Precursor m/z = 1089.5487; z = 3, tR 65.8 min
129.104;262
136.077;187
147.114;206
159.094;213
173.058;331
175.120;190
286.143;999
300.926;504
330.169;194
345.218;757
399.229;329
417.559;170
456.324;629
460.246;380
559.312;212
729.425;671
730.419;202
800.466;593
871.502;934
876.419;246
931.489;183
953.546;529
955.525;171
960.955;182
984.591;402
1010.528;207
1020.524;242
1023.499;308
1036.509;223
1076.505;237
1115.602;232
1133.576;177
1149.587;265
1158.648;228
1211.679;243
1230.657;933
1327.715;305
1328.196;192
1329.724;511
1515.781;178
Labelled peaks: 129.104 [y1-H2O]; 136.077 [imm. Y]; 147.114 [y1]; 159.094 [imm. W]; 286.143 [internal VEG]; 345.218 [y3]; 460.246 [y4]; 559.312 [y5]; 729.425 [y7]; 800.466 [y8]; 871.502 [y9]; 876.419 [b16++]; 931.489 [b8]; 960.955 [b17-NH3++]; 984.591 [y10]; 1076.505 [b19++]; 1115.602 [y11]; 1133.576 [b10-H2O]; 1230.657 [y12]; 1329.724 [y13]; 1515.781 [y14]
Top hit: LKEQVEGFGYNAATNEWVDMIAAGIVDPTK (prob. 90%)
Chemical formula: C146H224N36O47S
Calculated mass: 3265.5965 Da
Precursor mass error: +8.5 ppm
Intensity explained: 61%

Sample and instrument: Digestion protease: trypsin. Spectra from Q Exactive HF-X, fragmentation method HCD.